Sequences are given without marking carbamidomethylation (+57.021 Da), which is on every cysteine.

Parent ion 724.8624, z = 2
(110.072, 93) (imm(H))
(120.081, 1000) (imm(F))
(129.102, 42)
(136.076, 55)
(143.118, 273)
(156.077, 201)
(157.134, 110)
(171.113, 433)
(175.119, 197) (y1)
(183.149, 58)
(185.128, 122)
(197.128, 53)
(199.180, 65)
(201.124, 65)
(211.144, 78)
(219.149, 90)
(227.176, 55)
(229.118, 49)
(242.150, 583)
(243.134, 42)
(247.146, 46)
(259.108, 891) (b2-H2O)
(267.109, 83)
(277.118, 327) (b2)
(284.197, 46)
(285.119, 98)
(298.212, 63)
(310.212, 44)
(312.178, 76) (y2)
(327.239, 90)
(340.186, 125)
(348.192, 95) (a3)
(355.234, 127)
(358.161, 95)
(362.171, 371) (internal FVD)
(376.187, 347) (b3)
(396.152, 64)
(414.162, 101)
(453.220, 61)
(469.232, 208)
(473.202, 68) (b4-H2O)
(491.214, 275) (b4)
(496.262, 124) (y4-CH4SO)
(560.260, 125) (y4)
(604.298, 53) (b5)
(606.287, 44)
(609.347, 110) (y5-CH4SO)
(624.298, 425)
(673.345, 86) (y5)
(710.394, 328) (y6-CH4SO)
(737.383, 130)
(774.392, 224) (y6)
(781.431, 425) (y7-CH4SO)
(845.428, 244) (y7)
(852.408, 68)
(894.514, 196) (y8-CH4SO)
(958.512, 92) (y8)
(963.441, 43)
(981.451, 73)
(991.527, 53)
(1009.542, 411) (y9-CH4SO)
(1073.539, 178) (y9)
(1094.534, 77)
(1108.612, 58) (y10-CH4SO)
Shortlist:
1. [Acetyl]-SFVDLATLTM[Oxidation]HR, probability 0.99
Mods: acetylation on the N-terminus and oxidation on M10; Elemental formula: C63H101N17O20S; Theoretical neutral mass: 1447.7130 Da; Precursor mass error: -1.9 ppm; Intensity explained: 58%; Bonds covered: 9 of 11; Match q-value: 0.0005

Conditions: Species in the dataset: Spodoptera frugiperda and Trichoplusia ni. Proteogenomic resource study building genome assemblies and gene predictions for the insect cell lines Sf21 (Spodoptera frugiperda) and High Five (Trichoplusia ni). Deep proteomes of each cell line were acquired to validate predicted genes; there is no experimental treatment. Recorded for this sample: strain: Sf21; material: cells; extract: tryptic peptides, high pH reversed-phase prefractionated; method: MaxQuant Andromeda peak list, HCD FTMS. Protein cleavage by trypsin. Peaks come from MaxQuant's processed lists, in which most multiply charged fragments are given as 1+.